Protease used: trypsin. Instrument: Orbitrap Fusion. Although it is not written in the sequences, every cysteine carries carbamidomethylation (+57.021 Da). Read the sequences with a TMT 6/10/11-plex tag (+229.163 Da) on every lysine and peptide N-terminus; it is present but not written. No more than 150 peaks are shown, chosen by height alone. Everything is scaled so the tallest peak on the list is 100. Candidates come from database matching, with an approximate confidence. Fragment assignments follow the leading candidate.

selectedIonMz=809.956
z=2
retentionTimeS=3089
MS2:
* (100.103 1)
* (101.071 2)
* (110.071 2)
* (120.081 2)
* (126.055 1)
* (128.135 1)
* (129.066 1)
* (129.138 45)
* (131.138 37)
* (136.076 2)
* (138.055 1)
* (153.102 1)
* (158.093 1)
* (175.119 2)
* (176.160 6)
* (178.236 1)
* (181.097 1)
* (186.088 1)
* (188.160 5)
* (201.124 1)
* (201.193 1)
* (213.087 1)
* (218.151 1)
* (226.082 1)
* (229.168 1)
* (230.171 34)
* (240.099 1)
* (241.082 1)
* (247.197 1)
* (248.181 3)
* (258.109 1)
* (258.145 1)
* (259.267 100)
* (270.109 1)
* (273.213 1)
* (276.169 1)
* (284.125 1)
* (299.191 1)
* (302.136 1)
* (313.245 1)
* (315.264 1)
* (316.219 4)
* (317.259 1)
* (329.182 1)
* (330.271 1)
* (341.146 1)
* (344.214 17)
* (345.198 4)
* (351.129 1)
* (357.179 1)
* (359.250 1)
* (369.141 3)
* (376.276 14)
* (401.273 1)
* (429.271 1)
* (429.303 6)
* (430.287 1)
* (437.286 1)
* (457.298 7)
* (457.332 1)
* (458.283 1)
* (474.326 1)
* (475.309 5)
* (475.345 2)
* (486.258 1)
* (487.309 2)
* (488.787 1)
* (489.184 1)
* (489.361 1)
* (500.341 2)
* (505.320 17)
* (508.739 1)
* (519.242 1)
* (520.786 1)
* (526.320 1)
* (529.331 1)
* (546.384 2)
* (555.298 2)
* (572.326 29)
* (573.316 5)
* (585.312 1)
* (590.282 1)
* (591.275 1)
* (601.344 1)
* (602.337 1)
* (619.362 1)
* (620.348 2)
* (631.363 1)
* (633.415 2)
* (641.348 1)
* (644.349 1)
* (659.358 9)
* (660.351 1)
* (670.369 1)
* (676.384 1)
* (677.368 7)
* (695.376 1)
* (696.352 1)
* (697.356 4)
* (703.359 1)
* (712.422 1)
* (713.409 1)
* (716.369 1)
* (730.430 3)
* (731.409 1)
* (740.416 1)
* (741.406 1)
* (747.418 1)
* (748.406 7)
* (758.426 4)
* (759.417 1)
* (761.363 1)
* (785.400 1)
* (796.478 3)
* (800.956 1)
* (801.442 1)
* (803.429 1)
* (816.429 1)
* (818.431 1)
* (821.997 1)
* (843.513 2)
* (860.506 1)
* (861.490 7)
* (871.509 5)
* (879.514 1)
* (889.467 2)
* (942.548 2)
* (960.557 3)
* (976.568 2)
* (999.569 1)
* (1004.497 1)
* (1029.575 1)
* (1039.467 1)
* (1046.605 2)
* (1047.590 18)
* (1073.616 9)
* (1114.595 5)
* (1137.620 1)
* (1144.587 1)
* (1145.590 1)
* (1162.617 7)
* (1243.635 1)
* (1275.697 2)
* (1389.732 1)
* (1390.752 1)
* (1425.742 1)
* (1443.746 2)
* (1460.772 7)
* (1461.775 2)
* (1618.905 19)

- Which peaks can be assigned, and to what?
  376.276 [y1 +K], 505.320 [y2 +E], 620.348 [y3 +N[Deamidated]], 677.368 [y4 +G], 748.406 [y5 +A], 861.490 [y6 +L], 960.557 [y7 +V], 1047.590 [y8 +S], 1162.617 [y9 +N[Deamidated]], 1275.697 [y10 +L], 344.214 [b1 +N], 457.298 [b2 +L], 572.326 [b3 +N[Deamidated]], 659.358 [b4 +S], 758.426 [b5 +V], 871.509 [b6 +L], 942.548 [b7 +A], 999.569 [b8 +G], 1114.595 [b9 +N[Deamidated]], 1243.635 [b10 +E], 359.250 [y1-17], 487.309 [y2-18], 602.337 [y3-18], 1029.575 [y8-18], 555.298 [b3-17], 641.348 [b4-18], 740.416 [b5-18], 741.406 [b5-17], 316.219 [a1], 429.303 [a2], 631.363 [a4], 730.430 [a5], 843.513 [a6], 800.956 [precursor-18^2+], 801.442 [precursor-17^2+], 1618.905 [precursor], 101.071 [internal-AG-28], 129.066 [internal-AG], 284.125 [internal-N[Deamidated]SV-18], 302.136 [internal-N[Deamidated]SV], 357.179 [internal-LAGN[Deamidated]], 230.171 [cleaved tag], 128.135 [reporter], 129.138 [reporter], 131.138 [reporter]

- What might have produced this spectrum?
  1. NLN[Deamidated]SVLAGN[Deamidated]EK, probability 99%

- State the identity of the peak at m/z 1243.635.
  The ion observed at m/z 1243.635 is b10. It represents the first 10 residues (NLNSVLAGNE), charge 1+.

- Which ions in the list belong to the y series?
  y1, y2, y3, y4, y5, y6, y7, y8, y9 and y10.

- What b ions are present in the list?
  b1, b2, b3, b4, b5, b6, b7, b8, b9 and b10.